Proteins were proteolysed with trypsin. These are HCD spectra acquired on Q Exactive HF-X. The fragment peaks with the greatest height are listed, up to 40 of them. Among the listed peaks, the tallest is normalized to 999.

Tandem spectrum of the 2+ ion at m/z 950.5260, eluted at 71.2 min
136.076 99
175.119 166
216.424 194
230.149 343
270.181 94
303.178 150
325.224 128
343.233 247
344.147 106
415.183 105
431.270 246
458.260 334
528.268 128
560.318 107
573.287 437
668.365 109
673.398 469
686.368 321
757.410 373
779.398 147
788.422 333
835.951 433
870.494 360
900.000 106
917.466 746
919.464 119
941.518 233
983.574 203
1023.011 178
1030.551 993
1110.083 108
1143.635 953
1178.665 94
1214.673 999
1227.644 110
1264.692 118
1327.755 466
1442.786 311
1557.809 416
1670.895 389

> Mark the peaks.
  175.119 y_1
  303.178 y_2
  431.270 y_3
  560.318 y_4
  673.398 y_5
  788.422 y_6
  917.466 y_7
  1030.551 y_8
  1143.635 y_9
  1214.673 y_10
  1327.755 y_11
  1442.786 y_12
  1557.809 y_13
  1670.895 y_14
  835.951 y_14^2
  900.000 y_15^2
  230.149 b_2
  343.233 b_3
  458.260 b_4
  573.287 b_5
  686.368 b_6
  757.410 b_7
  870.494 b_8
  983.574 b_9
  1227.644 b_11
  325.224 b_3-18
  668.365 b_6-18
  941.518 precursor-18^2
  344.147 LDD internal
  415.183 DDLA internal

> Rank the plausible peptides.
TKLDDLALLEDLEKQR (99%)

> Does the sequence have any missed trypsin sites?
2, on the C-terminal side of K2 and K14.

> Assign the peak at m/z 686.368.
Ion: b_6. m/z: 686.368. Corresponds to the first 6 residues (TKLDDL), charge 1+.